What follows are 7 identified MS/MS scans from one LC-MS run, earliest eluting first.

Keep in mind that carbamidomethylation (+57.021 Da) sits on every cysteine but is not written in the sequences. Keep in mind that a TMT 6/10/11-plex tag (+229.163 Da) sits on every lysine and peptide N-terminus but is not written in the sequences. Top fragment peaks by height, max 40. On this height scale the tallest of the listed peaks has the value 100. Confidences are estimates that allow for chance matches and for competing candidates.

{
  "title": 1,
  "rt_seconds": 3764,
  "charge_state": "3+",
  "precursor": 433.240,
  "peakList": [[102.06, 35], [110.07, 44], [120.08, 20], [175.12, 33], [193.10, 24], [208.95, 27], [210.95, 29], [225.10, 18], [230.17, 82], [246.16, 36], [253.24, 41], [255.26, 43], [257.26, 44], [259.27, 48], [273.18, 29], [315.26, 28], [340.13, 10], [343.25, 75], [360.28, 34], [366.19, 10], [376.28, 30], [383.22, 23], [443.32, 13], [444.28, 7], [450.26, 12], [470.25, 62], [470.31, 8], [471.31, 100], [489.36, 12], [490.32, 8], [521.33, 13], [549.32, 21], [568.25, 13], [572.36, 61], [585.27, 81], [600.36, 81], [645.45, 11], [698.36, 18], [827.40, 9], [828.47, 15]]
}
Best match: LQELDSHAR, probability 99%
Mods: only the fixed ones | Intensity explained: 65% | Protein: Pyridoxal-dependent decarboxylase domain-containing protein 1 (MGAL_10B068732, A0A8B6GC89) | Residues: 163-171 | Species: Mytilus galloprovincialis
Matched peaks: 175.12 [y1 +R] | 246.16 [y2 +A] | 383.22 [y3 +H] | 470.25 [y4 +S] | 585.27 [y5 +D] | 698.36 [y6 +L] | 827.40 [y7 +E] | 343.25 [b1 +L] | 471.31 [b2 +Q] | 600.36 [b3 +E] | 828.47 [b5 +LD] | 366.19 [y3-NH3] | 568.25 [y5-NH3] | 315.26 [a1] | 443.32 [a2] | 572.36 [a3] | 225.10 [SH internal] | 340.13 [DSH internal] | 102.06 [imm. E] | 110.07 [imm. H] | 230.17 [tag ion]

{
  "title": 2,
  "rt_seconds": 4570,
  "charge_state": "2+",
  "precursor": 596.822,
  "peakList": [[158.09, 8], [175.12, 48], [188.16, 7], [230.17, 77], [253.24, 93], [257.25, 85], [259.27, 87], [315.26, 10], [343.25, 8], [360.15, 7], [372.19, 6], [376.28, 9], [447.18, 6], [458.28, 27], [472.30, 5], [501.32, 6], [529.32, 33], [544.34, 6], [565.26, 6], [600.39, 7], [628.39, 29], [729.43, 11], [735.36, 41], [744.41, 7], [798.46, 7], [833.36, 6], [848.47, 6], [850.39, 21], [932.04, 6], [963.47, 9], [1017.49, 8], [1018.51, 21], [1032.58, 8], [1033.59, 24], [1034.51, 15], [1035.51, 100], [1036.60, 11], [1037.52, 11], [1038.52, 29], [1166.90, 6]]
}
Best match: LDAVTSSDR, probability 99%
Mods: only the fixed ones | Intensity explained: 39% | Protein: MICOS complex subunit MIC60 (MGAL_10B032260, A0A8B6F587) | Residues: 257-265 | Species: Mytilus galloprovincialis
Matched peaks: 175.12 [y1 +R] | 565.26 [y5] | 735.36 [y7 +AV] | 850.39 [y8 +D] | 343.25 [b1 +L] | 458.28 [b2 +D] | 529.32 [b3 +A] | 628.39 [b4 +V] | 729.43 [b5 +T] | 158.09 [y1-NH3] | 360.15 [y3-NH3] | 447.18 [y4-NH3] | 833.36 [y8-NH3] | 798.46 [b6-H2O] | 315.26 [a1] | 501.32 [a3] | 600.39 [a4] | 230.17 [tag ion]

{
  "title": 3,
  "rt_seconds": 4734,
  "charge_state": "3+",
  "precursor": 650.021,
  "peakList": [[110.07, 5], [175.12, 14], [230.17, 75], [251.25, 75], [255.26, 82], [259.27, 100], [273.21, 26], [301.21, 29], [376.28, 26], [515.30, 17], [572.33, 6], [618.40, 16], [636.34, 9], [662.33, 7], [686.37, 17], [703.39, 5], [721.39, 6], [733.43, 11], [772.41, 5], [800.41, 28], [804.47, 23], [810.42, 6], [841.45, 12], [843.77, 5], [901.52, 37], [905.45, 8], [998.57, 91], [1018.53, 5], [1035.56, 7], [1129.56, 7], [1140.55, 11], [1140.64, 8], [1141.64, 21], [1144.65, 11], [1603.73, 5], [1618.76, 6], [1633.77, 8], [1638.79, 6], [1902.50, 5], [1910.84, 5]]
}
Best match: GLDGNNITDDTAKR, probability 90%
Mods: only the fixed ones | Intensity explained: 21% | Protein: AAA+ ATPase domain-containing protein (MGAL_10B046952, A0A8B6BS76) | Residues: 322-335 | Species: Mytilus galloprovincialis
Matched peaks: 175.12 [y1 +R] | 1035.56 [y7] | 515.30 [b3 +GLD] | 572.33 [b4 +G] | 686.37 [b5 +N] | 800.41 [b6 +N] | 1129.56 [b9 +ITD] | 1018.53 [y7-NH3] | 772.41 [a6] | 230.17 [tag ion]

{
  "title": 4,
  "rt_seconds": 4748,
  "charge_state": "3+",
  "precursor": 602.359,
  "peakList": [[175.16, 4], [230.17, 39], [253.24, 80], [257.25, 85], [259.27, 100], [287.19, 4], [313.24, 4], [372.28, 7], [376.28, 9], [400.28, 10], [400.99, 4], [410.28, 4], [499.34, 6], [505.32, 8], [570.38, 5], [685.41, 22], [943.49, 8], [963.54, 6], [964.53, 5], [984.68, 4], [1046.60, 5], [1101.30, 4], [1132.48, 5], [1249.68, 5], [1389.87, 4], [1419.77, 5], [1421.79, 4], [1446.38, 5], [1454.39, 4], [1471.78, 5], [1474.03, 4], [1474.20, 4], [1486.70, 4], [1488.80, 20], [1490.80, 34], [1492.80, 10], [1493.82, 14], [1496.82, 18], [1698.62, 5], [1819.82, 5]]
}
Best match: GLVADEEKEK, probability 90%
Mods: only the fixed ones | Intensity explained: 20% | Protein: Splicing factor 3A subunit 1 (MGAL_10B032753, A0A8B6DE93) | Residues: 513-522 | Species: Mytilus galloprovincialis
Matched peaks: 376.28 [y1 +K] | 505.32 [y2 +E] | 287.19 [b1 +G] | 400.28 [b2 +L] | 499.34 [b3 +V] | 570.38 [b4 +A] | 685.41 [b5 +D] | 943.49 [b7 +EE] | 372.28 [a2] | 230.17 [tag ion]

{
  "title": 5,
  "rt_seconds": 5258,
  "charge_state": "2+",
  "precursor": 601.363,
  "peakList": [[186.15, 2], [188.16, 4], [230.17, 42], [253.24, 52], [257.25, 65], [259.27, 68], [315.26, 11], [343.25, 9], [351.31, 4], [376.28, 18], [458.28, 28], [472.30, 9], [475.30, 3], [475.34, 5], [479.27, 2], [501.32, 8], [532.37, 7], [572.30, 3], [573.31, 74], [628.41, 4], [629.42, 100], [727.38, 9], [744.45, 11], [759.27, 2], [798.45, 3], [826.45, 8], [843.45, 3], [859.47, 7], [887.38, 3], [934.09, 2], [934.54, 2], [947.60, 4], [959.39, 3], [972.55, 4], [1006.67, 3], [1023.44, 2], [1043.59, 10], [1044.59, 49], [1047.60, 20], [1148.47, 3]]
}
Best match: LDDPGVK, probability 99%
Mods: only the fixed ones | Intensity explained: 50% | Protein: Transaldolase (MGAL_10B014335, A0A8B6FQW6) | Residues: 208-214 | Species: Mytilus galloprovincialis
Matched peaks: 376.28 [y1 +K] | 475.34 [y2 +V] | 532.37 [y3 +G] | 629.42 [y4 +P] | 744.45 [y5 +D] | 859.47 [y6 +D] | 343.25 [b1 +L] | 458.28 [b2 +D] | 573.31 [b3 +D] | 727.38 [b5 +PG] | 826.45 [b6 +V] | 315.26 [a1] | 798.45 [a6] | 230.17 [tag ion]

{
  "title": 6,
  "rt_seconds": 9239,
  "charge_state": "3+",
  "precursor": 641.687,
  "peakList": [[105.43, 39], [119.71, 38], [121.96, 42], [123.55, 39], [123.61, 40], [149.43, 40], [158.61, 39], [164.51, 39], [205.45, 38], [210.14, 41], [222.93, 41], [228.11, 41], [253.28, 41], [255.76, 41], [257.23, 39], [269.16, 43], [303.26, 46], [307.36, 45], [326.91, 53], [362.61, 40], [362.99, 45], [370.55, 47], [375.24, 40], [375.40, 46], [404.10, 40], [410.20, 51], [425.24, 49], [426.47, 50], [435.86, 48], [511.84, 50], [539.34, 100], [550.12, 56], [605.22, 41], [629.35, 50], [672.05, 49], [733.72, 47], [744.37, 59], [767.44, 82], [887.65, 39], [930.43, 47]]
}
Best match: EVGGGDADILIDYK, probability 90%
Mods: only the fixed ones | Intensity explained: 18%
Matched peaks: 539.34 [y2 +YK] | 767.44 [y4 +ID] | 629.35 [b5] | 744.37 [b6 +D] | 930.43 [b8 +AD]

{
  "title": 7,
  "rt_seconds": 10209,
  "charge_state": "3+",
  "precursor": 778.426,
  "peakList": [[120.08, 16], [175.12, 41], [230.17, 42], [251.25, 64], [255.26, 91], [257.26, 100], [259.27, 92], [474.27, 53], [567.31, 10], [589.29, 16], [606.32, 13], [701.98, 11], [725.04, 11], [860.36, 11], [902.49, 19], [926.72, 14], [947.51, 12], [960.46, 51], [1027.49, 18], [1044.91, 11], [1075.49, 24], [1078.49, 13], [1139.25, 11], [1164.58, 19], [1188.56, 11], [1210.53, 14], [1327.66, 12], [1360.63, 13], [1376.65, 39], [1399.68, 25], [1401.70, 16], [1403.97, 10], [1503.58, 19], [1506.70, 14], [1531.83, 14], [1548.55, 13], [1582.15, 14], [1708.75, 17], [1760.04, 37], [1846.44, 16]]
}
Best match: QKLESTLDELEDGLER, probability 90%
Mods: only the fixed ones | Intensity explained: 26%
Matched peaks: 175.12 [y1 +R] | 474.27 [y4 +GLE] | 589.29 [y5 +D] | 960.46 [y8 +ELE] | 1075.49 [y9 +D] | 1188.56 [y10 +L] | 1376.65 [y12 +ST] | 230.17 [tag ion]

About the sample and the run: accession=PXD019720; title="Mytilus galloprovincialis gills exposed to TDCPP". The sample material stems from Mytilus galloprovincialis. Digestion protease: trypsin. MS instrument: LTQ Orbitrap Elite.